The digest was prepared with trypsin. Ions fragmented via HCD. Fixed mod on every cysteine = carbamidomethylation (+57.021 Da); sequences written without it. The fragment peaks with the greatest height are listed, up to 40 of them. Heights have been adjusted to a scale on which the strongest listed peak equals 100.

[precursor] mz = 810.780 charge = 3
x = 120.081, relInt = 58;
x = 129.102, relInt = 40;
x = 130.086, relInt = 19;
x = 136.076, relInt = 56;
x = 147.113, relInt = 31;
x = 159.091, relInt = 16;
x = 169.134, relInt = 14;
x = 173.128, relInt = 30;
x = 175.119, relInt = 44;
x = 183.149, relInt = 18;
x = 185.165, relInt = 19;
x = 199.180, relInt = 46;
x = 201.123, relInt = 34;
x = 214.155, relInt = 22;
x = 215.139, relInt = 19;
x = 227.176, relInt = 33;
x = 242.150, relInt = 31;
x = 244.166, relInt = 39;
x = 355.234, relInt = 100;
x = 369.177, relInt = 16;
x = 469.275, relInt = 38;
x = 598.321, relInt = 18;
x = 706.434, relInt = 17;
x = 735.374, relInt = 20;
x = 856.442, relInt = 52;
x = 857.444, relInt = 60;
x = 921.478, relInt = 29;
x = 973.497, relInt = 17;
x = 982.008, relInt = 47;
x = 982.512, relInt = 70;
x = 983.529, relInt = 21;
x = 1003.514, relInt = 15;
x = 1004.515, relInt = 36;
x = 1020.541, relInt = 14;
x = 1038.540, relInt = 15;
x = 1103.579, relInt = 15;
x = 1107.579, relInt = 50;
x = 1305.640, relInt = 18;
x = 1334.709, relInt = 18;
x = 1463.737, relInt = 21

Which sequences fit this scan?
1. LLQLPSTTIENISVSVHQ[+0.9840]PQPK (prob. 0.98)

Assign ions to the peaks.
147.113 y1 +K
244.166 y2 +P
469.275 y4 +PQ
598.321 y5 +Q[+0.9840]
735.374 y6 +H
921.478 y8 +SV
1020.541 y9 +V
1107.579 y10 +S
1334.709 y12 +NI
1463.737 y13 +E
982.008 y18++
1038.540 y19++ +L
227.176 b2 +LL
355.234 b3 +Q
129.102 y1-H2O
130.086 y1-NH3
1003.514 y9-NH3
973.497 y18-NH3++
199.180 a2
173.128 int IS-CO
201.123 int IS
214.155 int LQ-CO
215.139 int TI
242.150 int LQ
982.512 y18++ isotope